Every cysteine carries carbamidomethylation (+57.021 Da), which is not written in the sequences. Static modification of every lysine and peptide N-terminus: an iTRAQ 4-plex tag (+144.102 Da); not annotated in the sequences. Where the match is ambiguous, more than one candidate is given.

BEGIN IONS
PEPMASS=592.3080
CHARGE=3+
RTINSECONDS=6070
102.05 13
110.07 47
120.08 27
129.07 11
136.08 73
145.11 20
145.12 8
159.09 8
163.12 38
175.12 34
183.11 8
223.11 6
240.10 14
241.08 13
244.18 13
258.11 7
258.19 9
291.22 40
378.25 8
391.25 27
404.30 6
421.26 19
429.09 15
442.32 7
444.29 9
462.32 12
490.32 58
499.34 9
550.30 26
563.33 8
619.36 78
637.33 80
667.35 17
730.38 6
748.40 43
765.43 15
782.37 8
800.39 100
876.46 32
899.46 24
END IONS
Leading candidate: VFVEEQVYSEFVR
ID confidence: 99%
Next best: nothing close
Chemical formula: C80[13C]3H123N18[15N]O24
Precursor error: -2.1 ppm
Bond coverage: 11 of 12
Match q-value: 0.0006
Protein's organism: Homo sapiens
Peak identities: imm. E = 102.05; imm. F = 120.08; imm. Y = 136.08; y1 = 175.12; EQ-18 internal = 240.10; b1 = 244.18; EQ internal = 258.11; b2 = 391.25; y3 = 421.26; a3 = 462.32; b3 = 490.32; y4 = 550.30; b4 = 619.36; y5 = 637.33; b5 = 748.40; y6 = 800.39; b6 = 876.46; y7 = 899.46

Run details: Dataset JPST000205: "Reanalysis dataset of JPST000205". The sample was sourced from Homo sapiens. The sample: strain: HCT116; material: cells; health: colorectal cancer; itraq mix: metastatic clone (116, 117) vs non-metastatic parent clone (114, 115). Digested with trypsin. Spectrometer: LTQ Orbitrap Velos.